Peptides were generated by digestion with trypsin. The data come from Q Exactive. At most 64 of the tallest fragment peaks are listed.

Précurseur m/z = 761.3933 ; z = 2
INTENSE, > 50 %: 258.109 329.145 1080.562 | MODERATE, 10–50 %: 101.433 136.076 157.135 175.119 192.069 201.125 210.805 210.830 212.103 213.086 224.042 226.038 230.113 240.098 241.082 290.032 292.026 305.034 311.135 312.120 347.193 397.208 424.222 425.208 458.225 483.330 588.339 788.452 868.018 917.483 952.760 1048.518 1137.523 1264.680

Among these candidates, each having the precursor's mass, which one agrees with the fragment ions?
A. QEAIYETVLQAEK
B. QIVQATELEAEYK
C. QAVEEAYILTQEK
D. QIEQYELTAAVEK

A, namely QEAIYETVLQAEK. Ion types: b and y; matched: 7 for A, 0 for B, 0 for C and 0 for D.

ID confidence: 0.99
Peak annotations: 1080.562 y_9, 329.145 b_3, 258.109 b_2, 136.076 imm Y, 311.135 b_3-H2O, 230.113 a_2, 347.193 y_3, 240.098 b_2-H2O, 241.082 b_2-NH3, 312.120 b_3-NH3, 425.208 b_4-NH3, 1264.680 y_11, 588.339 y_5, 424.222 b_4-H2O, 201.125 int. TV, 788.452 y_7, 458.225 y_4-NH3